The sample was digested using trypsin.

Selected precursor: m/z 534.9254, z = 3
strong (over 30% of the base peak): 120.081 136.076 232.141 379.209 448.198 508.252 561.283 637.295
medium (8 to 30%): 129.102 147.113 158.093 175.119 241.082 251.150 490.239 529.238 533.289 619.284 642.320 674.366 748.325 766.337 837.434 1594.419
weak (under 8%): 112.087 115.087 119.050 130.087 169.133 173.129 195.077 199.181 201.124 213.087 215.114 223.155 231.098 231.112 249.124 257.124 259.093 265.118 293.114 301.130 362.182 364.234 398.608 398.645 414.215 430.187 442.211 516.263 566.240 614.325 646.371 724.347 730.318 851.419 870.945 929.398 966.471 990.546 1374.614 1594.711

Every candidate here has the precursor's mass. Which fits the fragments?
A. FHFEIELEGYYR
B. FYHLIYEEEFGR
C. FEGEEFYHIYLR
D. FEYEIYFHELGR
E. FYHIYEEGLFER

FYHLIYEEEFGR (B). For the b and y ions, the match counts are 1 for A, 12 for B, 1 for C, 2 for D and 4 for E.

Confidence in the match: confident
Labelled peaks:
- Imm-R-NH3, 112.087
- Imm-F, 120.081
- Imm-Y, 136.076
- y1-NH3, 158.093
- y1, 175.119
- y2-NH3, 215.114
- int(HL-CO), 223.155
- int(EE-CO), 231.098
- y2, 232.141
- int(EE-H2O), 241.082
- int(HL), 251.150
- int(EE), 259.093
- int(YE-CO), 265.118
- int(YE), 293.114
- int(YH), 301.130
- y3-NH3, 362.182
- int(HLI), 364.234
- y3, 379.209
- int(YHL), 414.215
- b3-H2O, 430.187
- b3, 448.198
- y4-H2O, 490.239
- y4, 508.252
- a4, 533.289
- b4, 561.283
- y5-H2O, 619.284
- y5, 637.295
- a5, 646.371
- b5, 674.366
- y6-H2O, 748.325
- y6, 766.337
- b6, 837.434
- y7, 929.398
- b7, 966.471